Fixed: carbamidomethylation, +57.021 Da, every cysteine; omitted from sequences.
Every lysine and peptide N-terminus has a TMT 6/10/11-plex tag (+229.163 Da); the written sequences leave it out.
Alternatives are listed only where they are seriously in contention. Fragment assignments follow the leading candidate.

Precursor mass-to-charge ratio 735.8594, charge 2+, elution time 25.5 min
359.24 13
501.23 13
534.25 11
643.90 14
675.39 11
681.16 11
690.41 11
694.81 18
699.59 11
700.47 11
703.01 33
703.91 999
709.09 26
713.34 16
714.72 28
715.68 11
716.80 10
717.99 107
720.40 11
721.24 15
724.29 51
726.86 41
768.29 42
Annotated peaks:
m/z 768.29: y6+
m/z 726.86: precursor-H2O++
Top hit: EAASDM(+15.99)SPYVR
Probability correct: 0.90
Calculated monoisotopic mass: 1469.7023 Da
Mass error: +1.3 ppm
Share of listed intensity explained: 5%
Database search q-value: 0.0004
Protein: AP-3 complex subunit beta-2 (AP3B2, Q13367)
Protein positions: 152-162
Organism: Homo sapiens

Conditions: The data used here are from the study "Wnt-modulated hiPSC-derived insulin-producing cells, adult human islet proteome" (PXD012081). Species of origin: Homo sapiens. Conditions of this sample: run type: fraction series; material: hiPSC-derived pancreatic endocrine cells and adult pancreatic islets (mixed in TMT pool); extract: basic pH reversed-phase peptide fraction. Proteins were digested with trypsin. Mass spectrometer: Orbitrap Fusion. Fragmentation method: CID. Fragments were measured at unit resolution, so match them within 0.5 m/z.